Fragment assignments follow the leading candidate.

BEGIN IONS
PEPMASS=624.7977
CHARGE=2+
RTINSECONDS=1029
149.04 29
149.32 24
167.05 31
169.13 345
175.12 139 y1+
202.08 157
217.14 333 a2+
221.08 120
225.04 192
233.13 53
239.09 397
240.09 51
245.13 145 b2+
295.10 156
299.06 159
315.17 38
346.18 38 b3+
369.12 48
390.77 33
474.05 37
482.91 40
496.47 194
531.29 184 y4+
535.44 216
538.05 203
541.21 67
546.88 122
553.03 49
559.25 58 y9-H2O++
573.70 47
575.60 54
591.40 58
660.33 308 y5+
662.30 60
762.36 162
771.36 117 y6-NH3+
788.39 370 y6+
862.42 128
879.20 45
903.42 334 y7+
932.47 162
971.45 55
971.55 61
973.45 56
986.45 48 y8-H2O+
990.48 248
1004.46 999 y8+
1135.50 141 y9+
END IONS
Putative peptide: LMTDQEEQVR - firm
PTMs: none
Elemental formula: C50H85N15O20S
Theoretical neutral mass: 1247.5816 Da
Bonds covered: 7 of 9
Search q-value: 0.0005
Order not shown by the fragments: E7-V9

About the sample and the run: Sample source (organism): Spironucleus salmonicida. Conditions of this sample: extract: native anti-HA co-immunoprecipitation eluate. Cleaved with trypsin. What were the spectra measured on? Orbitrap Fusion Lumos.